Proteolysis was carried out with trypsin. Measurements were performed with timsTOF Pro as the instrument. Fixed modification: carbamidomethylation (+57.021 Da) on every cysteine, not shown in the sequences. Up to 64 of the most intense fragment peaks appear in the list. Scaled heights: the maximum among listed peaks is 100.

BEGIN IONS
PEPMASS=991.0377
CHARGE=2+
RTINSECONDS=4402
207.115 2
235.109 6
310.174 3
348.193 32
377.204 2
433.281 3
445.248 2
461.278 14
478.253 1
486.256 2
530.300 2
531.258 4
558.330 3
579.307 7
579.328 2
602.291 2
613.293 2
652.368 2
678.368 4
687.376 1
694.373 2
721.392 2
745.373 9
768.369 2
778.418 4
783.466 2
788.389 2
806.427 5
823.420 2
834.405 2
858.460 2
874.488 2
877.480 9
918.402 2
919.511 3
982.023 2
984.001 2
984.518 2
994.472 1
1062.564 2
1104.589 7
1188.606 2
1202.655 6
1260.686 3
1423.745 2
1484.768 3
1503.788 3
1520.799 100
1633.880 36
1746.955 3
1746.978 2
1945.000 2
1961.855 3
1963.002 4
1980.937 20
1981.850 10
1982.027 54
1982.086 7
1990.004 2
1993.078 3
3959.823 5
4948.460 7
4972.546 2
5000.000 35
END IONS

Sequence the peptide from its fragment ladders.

The precursor m/z of 991.0377 at charge 2+ translates to a neutral mass of 1980.061 Da.

Starting from water plus a proton (19.018), the y series reads from the C-terminus:
y ion 377.204: +358.186 = an unread stretch
y ion 478.253: +101.049 = T
y ion 579.307: +101.054 = T
y ion 678.368: +99.061 = V
y ion 806.427: +128.059 = Q
y ion 919.511: +113.084 = L/I
y ion 1104.589: +185.078 = a gap that could be A + N, or G + Q
y ion 1260.686: +156.097 = a gap that could be R, or G + V
y ion 1423.745: +163.059 = Y
y ion 1520.799: +97.054 = P
y ion 1633.880: +113.081 = L/I
y ion 1746.955: +113.075 = L/I
Mass difference, last y ion to MH+: 234.11 = a gap that could be A + Y, or F + S, or H + P

The b-ion series, read from the N-terminus, with a start of 1.007 (one proton):
b2 235.109: +234.102 = a gap that could be A + Y, or F + S, or H + P
b3 348.193: +113.084 = L/I
b4 461.278: +113.085 = L/I
b5 558.330: +97.052 = P
b6 721.392: +163.062 = Y
b7 778.418: +57.026 = G
b8 877.480: +99.062 = V
b10 1062.564: +185.084 = a gap that could be A + N, or G + Q

Combined: {234.102}LLPYGV{185.084}LQVTT{358.186}. These steps give only the mass of each gap. I and L are not distinguished.

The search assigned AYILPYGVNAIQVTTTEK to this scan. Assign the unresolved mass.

234.102: AY, 234.100 by calculation
185.084: NA, 185.080 by calculation
358.186: TEK, 358.185 by calculation
The whole peptide comes to 1980.057 Da, against 1980.061 measured.

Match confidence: 99%
Labelled peaks: y(3)+ = 377.204; y(4)+ = 478.253; y(5)+ = 579.307; y(6)+ = 678.368; y(7)+ = 806.427; y(8)+ = 919.511; y(10)+ = 1104.589; y(12)+ = 1260.686; y(13)+ = 1423.745; y(14)+ = 1520.799; y(15)+ = 1633.880; y(16)+ = 1746.955; b(2)+ = 235.109; b(3)+ = 348.193; b(4)+ = 461.278; b(5)+ = 558.330; b(6)+ = 721.392; b(7)+ = 778.418; b(8)+ = 877.480; b(10)+ = 1062.564; y(14)-NH3+ = 1503.788; a(2)+ = 207.115; a(4)+ = 433.281; precursor-H2O++ = 982.023; int(PYGVN) = 531.258; int(PYGVNA) = 602.291